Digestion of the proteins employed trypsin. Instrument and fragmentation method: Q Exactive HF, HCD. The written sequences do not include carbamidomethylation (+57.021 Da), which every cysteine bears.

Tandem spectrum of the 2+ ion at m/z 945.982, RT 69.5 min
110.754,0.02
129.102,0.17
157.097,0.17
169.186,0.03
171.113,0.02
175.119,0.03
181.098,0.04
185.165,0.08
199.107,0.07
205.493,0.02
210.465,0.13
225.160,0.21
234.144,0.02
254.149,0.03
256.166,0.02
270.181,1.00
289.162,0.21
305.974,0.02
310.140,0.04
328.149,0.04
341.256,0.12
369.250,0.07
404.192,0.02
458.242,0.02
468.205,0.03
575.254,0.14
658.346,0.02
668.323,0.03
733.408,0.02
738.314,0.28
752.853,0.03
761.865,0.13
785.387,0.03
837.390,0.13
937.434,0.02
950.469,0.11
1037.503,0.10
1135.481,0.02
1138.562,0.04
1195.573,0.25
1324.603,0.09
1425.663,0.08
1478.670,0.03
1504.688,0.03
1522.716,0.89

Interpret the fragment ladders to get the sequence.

Converting the precursor at m/z 945.982 (2+) to neutral mass gives 1889.949 Da.

For the y series, read from the C-terminus and start from water plus a proton (19.018):
y1 175.119: +156.101 = R
y2 289.162: +114.043 = N
y3 404.192: +115.030 = D
y5 575.254: +171.062 = a gap (could be G + N, in either order)
y6 738.314: +163.060 = Y
y7 837.390: +99.076 = V
y8 950.469: +113.079 = L/I
y9 1037.503: +87.034 = S
y10 1138.562: +101.059 = T
y11 1195.573: +57.011 = G
y12 1324.603: +129.030 = E
y13 1425.663: +101.060 = T
y14 1522.716: +97.053 = P
Whole peptide (MH+) minus the last y ion: 368.24 = a gap (residues unknown)

Start at 1.007 (a proton) and follow the b series from the N-terminus:
b? 157.097: +156.090 = a gap (could be R, or G + V, in either order)
b? 270.181: +113.084 = L/I
b? 369.250: +99.069 = V

What the steps support is <156.090>LVPTEGTSLVY<171.062>DNR; they leave the rest open. Each L may be isoleucine.

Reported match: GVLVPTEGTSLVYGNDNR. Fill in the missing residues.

The gap of 156.090 is GV, calculated 156.090.
The gap of 171.062 is GN, calculated 171.064.
The whole peptide comes to 1889.948 Da, against 1889.949 measured.

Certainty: confident
Annotation: a2+ at 129.102 | b2+ at 157.097 | internal PT-CO at 171.113 | y1+ at 175.119 | internal PT-H2O at 181.098 | internal PT at 199.107 | b3+ at 270.181 | y2+ at 289.162 | internal PTE-H2O at 310.140 | internal PTE at 328.149 | a4+ at 341.256 | b4+ at 369.250 | y3+ at 404.192 | y5+ at 575.254 | y6+ at 738.314 | y14-H2O++ at 752.853 | y14++ at 761.865 | y7+ at 837.390 | y8+ at 950.469 | y9+ at 1037.503 | y10+ at 1138.562 | y11+ at 1195.573 | y12+ at 1324.603 | y13+ at 1425.663 | y14+ at 1522.716